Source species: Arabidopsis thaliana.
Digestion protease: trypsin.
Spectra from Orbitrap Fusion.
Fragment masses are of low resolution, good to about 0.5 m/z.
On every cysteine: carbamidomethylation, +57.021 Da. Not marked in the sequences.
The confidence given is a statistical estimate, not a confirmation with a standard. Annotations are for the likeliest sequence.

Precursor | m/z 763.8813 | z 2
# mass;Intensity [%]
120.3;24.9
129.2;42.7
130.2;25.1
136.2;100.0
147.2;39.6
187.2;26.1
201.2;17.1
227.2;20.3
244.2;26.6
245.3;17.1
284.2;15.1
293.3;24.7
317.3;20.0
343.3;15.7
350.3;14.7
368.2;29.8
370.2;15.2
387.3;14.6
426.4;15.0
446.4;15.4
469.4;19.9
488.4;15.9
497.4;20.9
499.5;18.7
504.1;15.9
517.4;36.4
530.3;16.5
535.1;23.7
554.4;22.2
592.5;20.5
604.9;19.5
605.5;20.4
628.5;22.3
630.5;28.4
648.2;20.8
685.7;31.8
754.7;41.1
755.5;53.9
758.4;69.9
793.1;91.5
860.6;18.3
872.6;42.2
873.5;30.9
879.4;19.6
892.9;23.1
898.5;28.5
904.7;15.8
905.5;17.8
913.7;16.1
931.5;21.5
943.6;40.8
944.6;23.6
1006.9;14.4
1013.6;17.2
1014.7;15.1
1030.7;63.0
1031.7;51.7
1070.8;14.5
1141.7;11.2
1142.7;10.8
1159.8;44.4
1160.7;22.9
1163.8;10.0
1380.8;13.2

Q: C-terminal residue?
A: It is lysine (K).

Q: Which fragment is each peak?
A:
147.2,y1
317.3,y3
446.4,y4
517.4,y5
630.5,y6
758.4,y8
872.6,y9
943.6,y10
1030.7,y11
1159.8,y12
368.2,b3
497.4,b4
1380.8,b14
129.2,y1-H2O
1013.6,y11-NH3
1141.7,y12-H2O
187.2,b2-H2O
350.3,b3-H2O
879.4,b9-H2O
754.7,parent-H2O++
136.2,imm Y
944.6,y10 13C
1031.7,y11 13C
1160.7,y12 13C

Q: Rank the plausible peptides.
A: {"FGYESANGAIAEAVK": "99%"}

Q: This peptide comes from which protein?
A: Scarecrow-like protein 5 (SCL5, Q8H125), residues 316 to 330 (shared; other genes: 3).

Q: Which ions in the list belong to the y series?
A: y1, y3, y4, y5, y6, y8, y9, y10, y11 and y12.